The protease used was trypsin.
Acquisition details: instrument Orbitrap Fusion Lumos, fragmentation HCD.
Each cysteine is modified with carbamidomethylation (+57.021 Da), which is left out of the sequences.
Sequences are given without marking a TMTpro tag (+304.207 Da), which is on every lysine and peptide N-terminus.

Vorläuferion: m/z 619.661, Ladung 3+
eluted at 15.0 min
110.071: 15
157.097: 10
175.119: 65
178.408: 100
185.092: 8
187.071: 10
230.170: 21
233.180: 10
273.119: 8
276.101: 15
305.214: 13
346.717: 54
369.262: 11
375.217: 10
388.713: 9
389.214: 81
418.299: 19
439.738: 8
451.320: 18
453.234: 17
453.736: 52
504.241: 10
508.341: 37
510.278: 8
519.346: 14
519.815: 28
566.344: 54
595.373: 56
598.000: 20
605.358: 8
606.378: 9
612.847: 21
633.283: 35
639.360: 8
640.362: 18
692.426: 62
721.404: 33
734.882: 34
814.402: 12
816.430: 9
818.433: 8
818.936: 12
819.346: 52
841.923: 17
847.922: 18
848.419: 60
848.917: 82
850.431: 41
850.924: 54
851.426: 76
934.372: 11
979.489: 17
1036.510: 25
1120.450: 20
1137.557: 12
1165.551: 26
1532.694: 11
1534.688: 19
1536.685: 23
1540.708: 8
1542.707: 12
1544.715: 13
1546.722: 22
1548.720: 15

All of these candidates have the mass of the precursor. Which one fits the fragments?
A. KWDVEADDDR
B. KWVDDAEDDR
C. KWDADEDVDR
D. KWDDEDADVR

Answer: C (KWDADEDVDR). Count of matched b and y ions: 7 for A, 5 for B, 12 for C and 9 for D.

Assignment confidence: very likely
Matched peaks: 175.119 = y1 +R; 389.214 = y3 +VD; 504.241 = y4 +D; 633.283 = y5 +E; 819.346 = y7 +AD; 934.372 = y8 +D; 1120.450 = y9 +W; 369.262 = b1^2 +K; 519.815 = b3^2 +WD; 612.847 = b5^2 +AD; 734.882 = b7^2 +ED; 841.923 = b9^2 +VD; 273.119 = y2-NH3; 305.214 = tag ion